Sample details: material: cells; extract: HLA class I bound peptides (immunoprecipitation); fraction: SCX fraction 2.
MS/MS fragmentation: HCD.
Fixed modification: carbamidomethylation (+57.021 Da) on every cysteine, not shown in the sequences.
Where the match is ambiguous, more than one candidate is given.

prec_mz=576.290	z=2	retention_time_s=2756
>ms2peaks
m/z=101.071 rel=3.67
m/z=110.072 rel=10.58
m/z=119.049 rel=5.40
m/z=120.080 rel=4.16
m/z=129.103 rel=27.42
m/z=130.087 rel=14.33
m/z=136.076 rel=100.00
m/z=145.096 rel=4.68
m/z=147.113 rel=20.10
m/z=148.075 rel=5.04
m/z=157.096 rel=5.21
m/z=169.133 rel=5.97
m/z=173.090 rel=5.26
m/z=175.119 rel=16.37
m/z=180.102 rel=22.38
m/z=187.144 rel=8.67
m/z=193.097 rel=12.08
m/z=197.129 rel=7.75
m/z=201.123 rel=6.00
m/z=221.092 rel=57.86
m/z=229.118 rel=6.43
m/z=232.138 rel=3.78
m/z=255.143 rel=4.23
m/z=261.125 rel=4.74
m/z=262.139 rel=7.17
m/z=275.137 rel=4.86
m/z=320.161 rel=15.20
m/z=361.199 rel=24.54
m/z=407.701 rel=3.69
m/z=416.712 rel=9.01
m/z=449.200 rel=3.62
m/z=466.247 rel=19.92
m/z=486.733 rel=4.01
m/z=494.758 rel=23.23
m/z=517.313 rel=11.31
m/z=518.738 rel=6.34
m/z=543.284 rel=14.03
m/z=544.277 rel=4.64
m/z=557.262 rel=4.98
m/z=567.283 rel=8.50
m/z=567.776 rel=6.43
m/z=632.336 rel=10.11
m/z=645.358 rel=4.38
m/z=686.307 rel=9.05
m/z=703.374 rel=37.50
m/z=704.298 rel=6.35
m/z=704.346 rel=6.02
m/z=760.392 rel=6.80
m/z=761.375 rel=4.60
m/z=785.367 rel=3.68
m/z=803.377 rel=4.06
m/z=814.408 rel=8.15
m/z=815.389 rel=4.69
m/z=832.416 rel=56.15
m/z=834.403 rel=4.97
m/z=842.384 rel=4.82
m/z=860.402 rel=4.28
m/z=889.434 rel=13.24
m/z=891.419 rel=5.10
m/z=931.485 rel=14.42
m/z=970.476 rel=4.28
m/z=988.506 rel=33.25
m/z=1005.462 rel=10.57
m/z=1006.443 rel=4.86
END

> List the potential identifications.
YGVQ(deam)ADRVDK, confident

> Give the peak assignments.
  129.103 y1-H2O
  130.087 y1-NH3
  136.076 imm(Y)
  147.113 y1
  157.096 GV internal
  193.097 a2
  201.123 VQ(deam)-CO internal
  221.092 b2
  229.118 VQ(deam) internal
  262.139 y2
  320.161 b3
  416.712 y7 2+
  449.200 b4
  466.247 y8 2+
  494.758 y9 2+
  517.313 y4
  567.283 p-H2O 2+
  567.776 p-NH3 2+
  632.336 y5
  703.374 y6
  814.408 y7-H2O
  815.389 y7-NH3
  832.416 y7
  931.485 y8
  988.506 y9
  1005.462 b9

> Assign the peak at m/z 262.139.
The peak at m/z 262.139 is y2: the last 2 residues (DK), charge 1+.

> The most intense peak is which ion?
The signal at m/z 136.076 is annotated imm(Y): the immonium ion of tyrosine.

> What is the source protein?
Src substrate cortactin (CTTN, Q14247), residues 162 to 171.